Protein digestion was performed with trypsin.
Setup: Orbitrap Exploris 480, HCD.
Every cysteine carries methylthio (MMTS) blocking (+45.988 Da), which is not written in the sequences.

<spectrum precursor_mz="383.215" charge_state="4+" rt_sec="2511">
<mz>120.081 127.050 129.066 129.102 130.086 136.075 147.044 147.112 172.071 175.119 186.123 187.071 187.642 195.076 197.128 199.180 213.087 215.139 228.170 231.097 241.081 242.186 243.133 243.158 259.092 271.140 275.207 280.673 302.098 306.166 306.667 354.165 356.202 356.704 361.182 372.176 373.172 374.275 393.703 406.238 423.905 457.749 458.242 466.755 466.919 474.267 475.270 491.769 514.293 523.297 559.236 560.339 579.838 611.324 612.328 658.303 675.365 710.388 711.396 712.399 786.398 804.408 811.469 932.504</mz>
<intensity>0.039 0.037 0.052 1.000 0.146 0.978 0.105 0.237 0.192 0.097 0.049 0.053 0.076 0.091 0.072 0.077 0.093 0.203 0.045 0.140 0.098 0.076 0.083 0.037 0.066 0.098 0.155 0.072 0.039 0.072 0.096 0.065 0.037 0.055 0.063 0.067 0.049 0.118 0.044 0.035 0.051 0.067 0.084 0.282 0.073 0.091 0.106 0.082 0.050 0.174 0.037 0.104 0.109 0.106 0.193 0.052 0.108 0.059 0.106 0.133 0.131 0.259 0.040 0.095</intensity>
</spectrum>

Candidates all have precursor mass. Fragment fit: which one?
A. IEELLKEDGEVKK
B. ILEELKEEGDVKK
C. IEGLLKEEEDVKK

IEELLKEDGEVKK, candidate A. b and y ions matched in the spectrum: 14 for A, 9 for B and 5 for C.

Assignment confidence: confident
Peak identities:
y1-H2O	129.102
y8(2+)	466.755
y7	804.408
y1	147.112
a2	215.139
y9(2+)	523.297
y2	275.207
y1-NH3	130.086
y7-H2O	786.398
y3	374.275
y10(2+)	579.838
y6	675.365
y5	560.339
y8	932.504
y8-NH3(2+)	458.242
b2	243.133
y3(2+)	187.642
y5(2+)	280.673
y8-H2O(2+)	457.749
b3	372.176
b3-H2O	354.165
y9-H2O(2+)	514.293
int KED	373.172
y7-H2O(2+)	393.703
int EDG	302.098
y4-H2O(2+)	243.158